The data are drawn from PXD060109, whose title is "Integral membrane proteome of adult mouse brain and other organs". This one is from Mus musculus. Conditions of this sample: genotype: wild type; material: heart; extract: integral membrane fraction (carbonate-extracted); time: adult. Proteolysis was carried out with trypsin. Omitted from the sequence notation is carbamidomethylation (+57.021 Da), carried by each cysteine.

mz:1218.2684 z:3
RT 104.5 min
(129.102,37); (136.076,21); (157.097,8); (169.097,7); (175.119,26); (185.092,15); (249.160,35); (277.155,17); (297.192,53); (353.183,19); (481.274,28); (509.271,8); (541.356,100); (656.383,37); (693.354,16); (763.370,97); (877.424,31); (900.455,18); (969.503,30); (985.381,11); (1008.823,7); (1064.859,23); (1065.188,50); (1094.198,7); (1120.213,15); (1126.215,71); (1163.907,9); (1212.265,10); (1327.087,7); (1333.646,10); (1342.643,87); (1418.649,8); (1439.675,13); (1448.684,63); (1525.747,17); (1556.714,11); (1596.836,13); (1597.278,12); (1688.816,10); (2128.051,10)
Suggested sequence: YLPSPAKPDPNLYNTLDLN[Deamidated]GGKGGPGDEDDPLRR
Probability: 90%
Calculated monoisotopic mass: 3651.7805 Da; Mass error: +0.8 ppm; Bonds covered: 10 of 33; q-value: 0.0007; Observed mass: 3651.783 Da; Order taken from the database: P3-K7, P8-D9, P10-D17, L18-N19, G20-D27, E28-D29, P31-R33
Peak assignments: 136.076 -> imm Y | 157.097 -> int PS-CO | 169.097 -> int PA | 175.119 -> y1 | 185.092 -> int PS | 249.160 -> a2 | 277.155 -> b2 | 297.192 -> int PAK | 353.183 -> int PSPA | 481.274 -> int PSPAK | 509.271 -> int PAKPD | 541.356 -> y4 | 656.383 -> y5 | 763.370 -> y15^2+ | 877.424 -> y17^2+ | 900.455 -> y7 | 969.503 -> b9 | 1126.215 -> y32^3+ | 1163.907 -> y33^3+ | 1212.265 -> parent-H2O^3+ | 1333.646 -> y25-H2O^2+ | 1342.643 -> y25^2+ | 1439.675 -> y27-H2O^2+ | 1448.684 -> y27^2+ | 1525.747 -> y15 | 1556.714 -> b30^2+ | 1688.816 -> y32^2+ | 2128.051 -> b19